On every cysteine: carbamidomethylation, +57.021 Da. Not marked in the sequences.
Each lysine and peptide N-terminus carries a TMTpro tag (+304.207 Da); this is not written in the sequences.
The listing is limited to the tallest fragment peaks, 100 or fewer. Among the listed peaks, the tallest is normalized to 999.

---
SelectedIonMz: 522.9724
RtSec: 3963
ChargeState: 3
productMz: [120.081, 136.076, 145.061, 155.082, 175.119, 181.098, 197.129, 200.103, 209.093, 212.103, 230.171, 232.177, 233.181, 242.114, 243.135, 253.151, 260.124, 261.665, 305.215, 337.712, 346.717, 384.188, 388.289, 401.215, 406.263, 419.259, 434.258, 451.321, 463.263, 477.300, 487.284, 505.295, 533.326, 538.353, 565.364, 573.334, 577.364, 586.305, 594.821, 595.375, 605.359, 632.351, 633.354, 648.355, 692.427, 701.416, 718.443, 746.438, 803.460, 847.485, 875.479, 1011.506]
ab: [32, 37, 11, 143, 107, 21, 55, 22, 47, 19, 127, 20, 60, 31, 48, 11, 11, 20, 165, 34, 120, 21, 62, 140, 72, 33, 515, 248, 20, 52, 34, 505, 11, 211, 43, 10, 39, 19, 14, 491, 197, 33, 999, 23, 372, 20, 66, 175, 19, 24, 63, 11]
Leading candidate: EAQLEPGSK
Reliability: very high, 99%
Molecular formula: C56[13C]14H117N13[15N]4O22; Calculated mass: 1565.8910 Da; Precursor error: +2.8 ppm; Precursor neutral mass: 1565.895 Da; Stretches of unproven order: none
Fragment annotation:
ion	m/z
b3+	633.354
b1+	434.258
b2+	505.295
y3+	595.375
y4+	692.427
y1+	451.321
y2+	538.353
a3+	605.359
b4+	746.438
tag ion	305.215
internal-PG	155.082
y4++	346.717
a1+	406.263
a4+	718.443
b5+	875.479
a2+	477.300
internal-LE	243.135
y3-H2O+	577.364
b2-H2O+	487.284
y4-H2O++	337.712
internal-PGS	242.114
a5+	847.485
internal-AQ	200.103
y5-H2O+	803.460
internal-GS	145.061

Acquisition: Sample: Rattus norvegicus. Recorded for this sample: material: whole brain. The digest was prepared with trypsin. Spectra were recorded on Orbitrap Fusion using HCD fragmentation.